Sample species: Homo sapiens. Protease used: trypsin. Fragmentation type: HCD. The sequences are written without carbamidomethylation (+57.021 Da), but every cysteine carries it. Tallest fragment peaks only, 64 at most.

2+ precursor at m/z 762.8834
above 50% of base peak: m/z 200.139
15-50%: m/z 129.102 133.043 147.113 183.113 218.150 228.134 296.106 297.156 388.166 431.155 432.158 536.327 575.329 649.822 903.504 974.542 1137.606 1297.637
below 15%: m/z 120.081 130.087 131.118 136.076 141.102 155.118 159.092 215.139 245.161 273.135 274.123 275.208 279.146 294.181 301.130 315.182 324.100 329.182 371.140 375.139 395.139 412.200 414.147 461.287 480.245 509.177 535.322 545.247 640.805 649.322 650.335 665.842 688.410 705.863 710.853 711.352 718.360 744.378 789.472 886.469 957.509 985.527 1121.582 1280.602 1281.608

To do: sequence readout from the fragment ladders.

Precursor (2+) at m/z 762.8834: neutral mass 1523.752 Da.

Reading from the C-terminal end, the y series starts at water plus a proton (19.018):
y1 147.113: +128.095 = K
y2 275.208: +128.095 = K
y3 461.287: +186.079 = W
y4 575.329: +114.042 = N
y5 688.410: +113.081 = L/I
y7 903.504: +215.094 = a gap that fits N + T, or Q + S (order open)
y8 974.542: +71.038 = A
y9 1137.606: +163.064 = Y
y10 1297.637: +160.031 = C(+57.02)
Between the last y ion and the whole peptide (MH+): 227.12 = a gap that fits A + R, or L/I + N, or Q + V (order open)

Reading the b ions from the N-terminus, with a proton (1.007) as the start:
b2 228.134: +227.127 = a gap that fits A + R, or L/I + N, or Q + V (order open)
b3 388.166: +160.032 = C(+57.02)

That gives <227.127>CYA<215.094>LNWKK; these steps do not settle the rest. Each L may be isoleucine.

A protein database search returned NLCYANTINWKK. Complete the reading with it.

NL weighs 227.127, for the gap of 227.127.
NT weighs 215.091, for the gap of 215.094.
Whole peptide: calculated 1523.755 Da, measured 1523.752.

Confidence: confident
Ions assigned: [(129.102, "y1-H2O"), (130.087, "y1-NH3"), (133.043, "imm C(cam)"), (136.076, "imm Y"), (147.113, "y1"), (159.092, "imm W"), (200.139, "a2"), (215.139, "TI internal"), (228.134, "b2"), (273.135, "NW-CO internal"), (274.123, "LC internal"), (275.208, "y2"), (296.106, "CY-CO internal"), (301.130, "NW internal"), (315.182, "WK internal"), (324.100, "CY internal"), (329.182, "NTI internal"), (371.140, "b3-NH3"), (388.166, "b3"), (395.139, "CYA internal"), (461.287, "y3"), (575.329, "y4"), (640.805, "y10-NH3++"), (649.322, "y10++"), (649.822, "y10++ 13C"), (688.410, "y5"), (705.863, "y11++"), (903.504, "y7"), (957.509, "y8-NH3"), (974.542, "y8"), (1137.606, "y9"), (1280.602, "y10-NH3"), (1297.637, "y10")]